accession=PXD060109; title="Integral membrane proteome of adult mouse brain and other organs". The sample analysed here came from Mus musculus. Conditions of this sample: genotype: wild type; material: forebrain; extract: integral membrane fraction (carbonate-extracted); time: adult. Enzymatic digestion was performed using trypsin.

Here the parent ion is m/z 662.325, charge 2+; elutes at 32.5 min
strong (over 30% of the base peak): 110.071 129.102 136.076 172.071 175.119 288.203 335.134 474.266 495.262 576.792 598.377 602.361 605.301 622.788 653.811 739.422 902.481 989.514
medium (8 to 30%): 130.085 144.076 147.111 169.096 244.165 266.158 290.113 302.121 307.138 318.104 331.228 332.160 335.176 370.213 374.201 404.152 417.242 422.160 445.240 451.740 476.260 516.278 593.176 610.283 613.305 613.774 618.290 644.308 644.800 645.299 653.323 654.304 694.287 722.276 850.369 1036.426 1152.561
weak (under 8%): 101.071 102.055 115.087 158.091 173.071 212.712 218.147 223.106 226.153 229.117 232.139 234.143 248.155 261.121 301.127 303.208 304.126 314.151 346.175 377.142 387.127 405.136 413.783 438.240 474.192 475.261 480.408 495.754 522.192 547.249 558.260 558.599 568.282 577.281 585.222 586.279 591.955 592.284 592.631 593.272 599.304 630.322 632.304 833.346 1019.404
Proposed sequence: NGYSYHKGELR 0.99
Mods: none | Chemical formula: C58H86N18O18 | Calculated monoisotopic mass: 1322.6367 Da | Bonds covered: 10 of 10 | Protein match: Contactin-1 (Cntn1, P12960) | Position in protein: 367-377 | Protein's organism: Mus musculus | Neutral mass: 1322.635 Da
Assigned peaks: 102.055 = imm. E, 110.071 = imm. H, 136.076 = imm. Y, 144.076 = a2, 158.091 = y1-NH3, 172.071 = b2, 175.119 = y1, 266.158 = int. HK, 288.203 = y2, 301.127 = int. YH, 307.138 = a3, 318.104 = b3-NH3, 335.134 = b3, 370.213 = y6 2+, 404.152 = b4-H2O, 405.136 = b4-NH3, 417.242 = y3, 422.160 = b4, 451.740 = y7 2+, 474.266 = y4, 495.262 = y8 2+, 568.282 = y9-NH3 2+, 576.792 = y9 2+, 585.222 = b5, 602.361 = y5, 605.301 = y10 2+, 653.323 = prec-H2O 2+, 653.811 = prec-NH3 2+, 739.422 = y6, 833.346 = b7-NH3, 902.481 = y7, 989.514 = y8